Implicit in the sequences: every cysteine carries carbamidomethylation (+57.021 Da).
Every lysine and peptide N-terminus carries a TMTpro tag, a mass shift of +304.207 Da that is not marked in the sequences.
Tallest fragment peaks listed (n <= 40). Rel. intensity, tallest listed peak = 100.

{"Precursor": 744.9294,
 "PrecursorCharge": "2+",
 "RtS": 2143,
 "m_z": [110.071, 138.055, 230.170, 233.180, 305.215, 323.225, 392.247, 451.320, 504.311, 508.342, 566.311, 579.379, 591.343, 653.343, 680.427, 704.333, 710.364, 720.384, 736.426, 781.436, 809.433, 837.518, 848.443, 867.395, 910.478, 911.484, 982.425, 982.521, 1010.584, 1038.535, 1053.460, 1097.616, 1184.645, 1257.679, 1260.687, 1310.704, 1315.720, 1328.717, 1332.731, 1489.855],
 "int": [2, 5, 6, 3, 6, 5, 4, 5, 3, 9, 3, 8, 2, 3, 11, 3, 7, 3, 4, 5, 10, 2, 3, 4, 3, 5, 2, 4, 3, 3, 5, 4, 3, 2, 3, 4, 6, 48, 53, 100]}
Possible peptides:
* SSSSGVTAGK [near certain]
Theoretical neutral mass: 1487.8441 Da; Bonds covered: 9 of 9; From protein: MICOS complex subunit Mic60 (Immt, Q3KR86); Location: 36-45; Organism: Rattus norvegicus; Observed mass: 1487.844 Da
Identified fragments:
451.32 → y1
508.34 → y2
579.38 → y3
680.43 → y4
1010.58 → y8
1097.62 → y9
392.25 → b1
566.31 → b3
653.34 → b4
710.36 → b5
809.43 → b6
910.48 → b7
1038.54 → b9
781.44 → a6
305.22 → cleaved tag

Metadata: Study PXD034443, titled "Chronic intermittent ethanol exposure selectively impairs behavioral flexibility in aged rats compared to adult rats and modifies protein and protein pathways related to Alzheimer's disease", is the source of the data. Organism: Rattus norvegicus. Proteins were subjected to digestion with trypsin. Data acquired on Q Exactive HF.